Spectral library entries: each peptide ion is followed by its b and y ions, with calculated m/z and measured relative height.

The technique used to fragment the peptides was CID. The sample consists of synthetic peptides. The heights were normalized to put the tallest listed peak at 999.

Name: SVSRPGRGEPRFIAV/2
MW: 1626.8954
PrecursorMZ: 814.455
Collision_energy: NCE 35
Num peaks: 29
274.140 1 b3+
302.207 3 y3+
399.222 9 b8++
416.240 5 y7++
430.241 78 b4+
449.276 8 y4+
463.744 17 b9++
512.270 12 b10++
527.294 15 b5+
551.312 8 y10++
584.315 63 b6+
590.321 103 b11++
599.838 48 y11++
605.377 13 y5+
663.855 19 b12++
677.889 72 y12++
702.430 999 y6+
720.397 75 b13++
721.405 34 y13++
740.416 78 b7+
755.916 263 b14++
797.438 523 b8+
831.472 43 y7+
888.494 113 y8+
926.480 372 b9+
1023.533 9 b10+
1044.595 23 y9+
1101.616 1 y10+
1198.669 109 y11+

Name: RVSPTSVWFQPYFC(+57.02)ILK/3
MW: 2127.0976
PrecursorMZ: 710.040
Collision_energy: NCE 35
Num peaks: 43
256.177 4 b2+
260.197 14 y2+
267.159 1 y4++
271.158 1 b5++
314.674 3 b6++
343.209 20 b3+
364.208 10 b7++
373.281 11 y3+
422.225 8 y6++
440.262 2 b4+
457.248 140 b8++
470.752 466 y7++
530.782 459 b9++
533.312 109 y4+
534.781 86 y8++
541.309 13 b5+
594.812 531 b10++
608.315 135 y9++
628.341 37 b6+
643.338 43 b11++
680.380 68 y5+
701.355 119 y10++
727.410 362 b7+
750.889 8 y11++
794.405 8 y12++
843.443 39 y6+
844.929 21 y13++
893.455 9 y14++
913.489 373 b8+
934.961 91 b15++
936.971 4 y15++
940.496 999 y7+
986.505 2 y16++
991.503 169 b16++
1060.557 95 b9+
1068.555 202 y8+
1188.616 123 b10+
1215.623 71 y9+
1285.669 1 b11+
1401.702 14 y10+
1448.732 1 b12+
1500.771 1 y11+
1595.801 1 b13+

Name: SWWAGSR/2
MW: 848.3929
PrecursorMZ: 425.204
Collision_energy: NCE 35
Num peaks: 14
175.119 7 y1+
195.608 1 y4++
262.151 12 y2+
274.119 656 b2+
288.648 19 y5++
319.172 159 y3+
381.688 14 y6++
390.210 219 y4+
460.198 129 b3+
531.235 113 b4+
576.289 999 y5+
588.257 7 b5+
675.289 5 b6+
762.368 2 y6+

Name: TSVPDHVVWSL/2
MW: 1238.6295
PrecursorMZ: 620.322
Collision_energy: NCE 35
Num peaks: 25
189.087 13 b2+
219.134 222 y2+
288.155 52 b3+
319.151 2 b6++
385.208 10 b4+
405.213 410 y3+
418.219 10 b8++
476.748 82 y8++
500.235 21 b5+
504.282 56 y4+
511.259 102 b9++
526.282 223 y9++
554.775 737 b10++
569.798 32 y10++
603.350 409 y5+
637.294 19 b6+
736.362 116 b7+
740.409 20 y6+
835.431 999 b8+
855.436 24 y7+
952.489 852 y8+
1021.510 738 b9+
1051.557 78 y9+
1108.542 86 b10+
1138.589 2 y10+

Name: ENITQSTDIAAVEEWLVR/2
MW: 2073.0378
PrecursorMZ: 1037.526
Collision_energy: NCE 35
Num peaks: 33
357.177 26 b3+
387.271 96 y3+
458.225 36 b4+
573.351 184 y4+
586.283 65 b5+
593.335 15 y10++
650.848 8 y11++
673.315 49 b6+
701.372 4 y12++
702.393 238 y5+
774.363 36 b7+
831.436 999 y6+
859.441 87 y15++
889.390 111 b8+
915.983 76 y16++
930.504 435 y7+
1001.541 718 y8+
1002.474 719 b9+
1072.579 804 y9+
1073.511 731 b10+
1144.548 135 b11+
1185.663 182 y10+
1243.616 286 b12+
1300.690 216 y11+
1372.659 83 b13+
1401.737 137 y12+
1488.769 276 y13+
1501.702 65 b14+
1616.828 80 y14+
1687.781 38 b15+
1717.875 112 y15+
1800.865 41 b16+
1899.933 34 b17+

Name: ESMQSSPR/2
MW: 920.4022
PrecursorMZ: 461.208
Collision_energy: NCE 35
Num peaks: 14
175.119 45 y1+
217.082 40 b2+
272.172 555 y2+
287.651 68 y5++
348.122 47 b3+
353.171 240 y6++
359.204 520 y3+
446.236 999 y4+
476.181 43 b4+
563.213 55 b5+
574.294 220 y5+
650.245 9 b6+
705.335 71 y6+
747.298 12 b7+

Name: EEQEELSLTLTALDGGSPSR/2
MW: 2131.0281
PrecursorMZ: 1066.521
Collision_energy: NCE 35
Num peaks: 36
359.204 166 y3+
387.151 53 b3+
446.236 166 y4+
503.257 94 y5+
516.194 31 b4+
537.283 8 y11++
560.279 439 y6+
644.349 8 y13++
645.236 120 b5+
675.306 424 y7+
744.407 6 y15++
758.320 180 b6+
788.390 603 y8+
808.928 53 y16++
845.352 116 b7+
859.427 654 y9+
937.479 73 y18++
958.436 228 b8+
960.474 902 y10+
1073.559 239 y11+
1172.568 109 b10+
1174.606 999 y12+
1273.616 158 b11+
1287.690 389 y13+
1344.653 63 b12+
1374.722 628 y14+
1457.737 224 b13+
1487.806 154 y15+
1572.764 115 b14+
1616.849 53 y16+
1629.785 26 b15+
1686.807 150 b16+
1745.892 31 y17+
1773.839 184 b17+
1870.892 5 b18+
1873.950 12 y18+

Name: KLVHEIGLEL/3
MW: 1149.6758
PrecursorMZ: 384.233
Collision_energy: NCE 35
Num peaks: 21
132.102 313 y1+
171.131 2 b3++
239.660 1 b4++
242.186 2 b2+
261.145 17 y2+
360.724 3 b6++
374.229 1 y3+
389.235 9 b7++
405.721 1 y7++
431.250 1 y4+
445.777 589 b8++
455.256 1 y8++
478.314 3 b4+
510.298 999 b9++
544.334 1 y5+
607.356 3 b5+
673.377 1 y6+
720.440 4 b6+
777.462 2 b7+
890.546 1 b8+
1019.588 1 b9+

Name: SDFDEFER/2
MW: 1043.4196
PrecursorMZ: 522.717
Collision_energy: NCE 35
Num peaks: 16
175.119 165 y1+
203.066 262 b2+
304.162 115 y2+
348.153 7 y5++
350.135 148 b3+
421.688 488 y6++
451.230 367 y3+
465.162 151 b4+
479.201 79 y7++
580.273 324 y4+
594.204 143 b5+
695.299 633 y5+
741.273 53 b6+
842.368 999 y6+
870.315 131 b7+
957.395 27 y7+

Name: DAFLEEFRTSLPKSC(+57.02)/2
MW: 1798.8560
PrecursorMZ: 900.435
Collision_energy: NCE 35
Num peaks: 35
266.081 18 y2+
334.140 26 b3+
394.175 25 y3+
447.224 9 b4+
491.228 395 y4+
548.284 7 y9++
555.267 1 b9++
576.266 11 b5+
598.783 2 b10++
604.312 38 y5+
612.806 10 y10++
655.325 1 b11++
677.327 19 y11++
691.344 18 y6+
705.309 16 b6+
733.869 51 y12++
767.899 3 b13++
792.392 31 y7+
807.403 57 y13++
811.415 291 b14++
842.922 198 y14++
852.377 13 b7+
948.493 63 y8+
1008.479 66 b8+
1095.562 97 y9+
1109.526 32 b9+
1196.558 90 b10+
1224.604 72 y10+
1309.642 999 b11+
1353.647 64 y11+
1406.695 13 b12+
1466.731 22 y12+
1534.790 48 b13+
1613.799 1 y13+
1621.822 2 b14+

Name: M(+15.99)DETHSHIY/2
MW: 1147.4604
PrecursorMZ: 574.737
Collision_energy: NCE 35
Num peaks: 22
182.081 38 y1+
263.070 77 b2+
295.165 180 y2+
328.661 5 y5++
359.129 8 b6++
379.185 10 y6++
392.112 72 b3+
427.659 973 b7++
432.224 43 y3+
443.706 52 y7++
484.201 999 b8++
493.160 210 b4+
501.220 30 y8++
519.256 130 y4+
630.219 76 b5+
656.315 95 y5+
717.251 38 b6+
757.363 121 y6+
854.310 625 b7+
886.405 85 y7+
967.394 47 b8+
1001.432 20 y8+

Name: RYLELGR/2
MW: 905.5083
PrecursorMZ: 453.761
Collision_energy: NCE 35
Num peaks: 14
175.119 194 y1+
232.140 29 y2+
281.653 5 b4++
294.179 1 y5++
320.172 45 b2+
338.195 12 b5++
345.224 958 y3+
433.256 147 b3+
474.267 66 y4+
562.298 999 b4+
587.351 247 y5+
675.382 268 b5+
732.404 426 b6+
750.414 607 y6+

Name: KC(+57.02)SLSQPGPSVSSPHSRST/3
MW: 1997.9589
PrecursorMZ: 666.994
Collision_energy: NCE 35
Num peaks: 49
207.098 10 y2+
245.128 8 b4++
289.133 17 b2+
294.148 62 y5++
342.675 192 y6++
363.199 35 y3+
376.165 11 b3+
386.191 20 y7++
401.200 31 b7++
429.707 90 y8++
429.711 90 b8++
450.231 113 y4+
478.237 49 b9++
479.241 49 y9++
489.249 54 b4+
571.283 293 y11++
571.287 293 b11++
576.281 99 b5+
587.290 119 y5+
599.794 90 y12++
614.803 120 b12++
648.321 999 y13++
658.319 593 b13++
684.342 504 y6+
704.340 380 b6+
712.350 31 y14++
755.866 87 y15++
771.374 231 y7+
775.375 84 b15++
801.392 38 b7+
812.408 42 y16++
818.891 32 b16++
855.924 102 y17++
858.406 613 y8+
858.414 613 b8+
935.939 198 y18++
940.458 52 b18++
955.467 15 b9+
957.475 70 y9+
1042.499 69 b10+
1044.507 40 y10+
1141.560 130 y11+
1141.567 130 b11+
1198.581 13 y12+
1228.599 31 b12+
1295.634 52 y13+
1315.631 51 b13+
1412.684 3 b14+
1423.692 4 y14+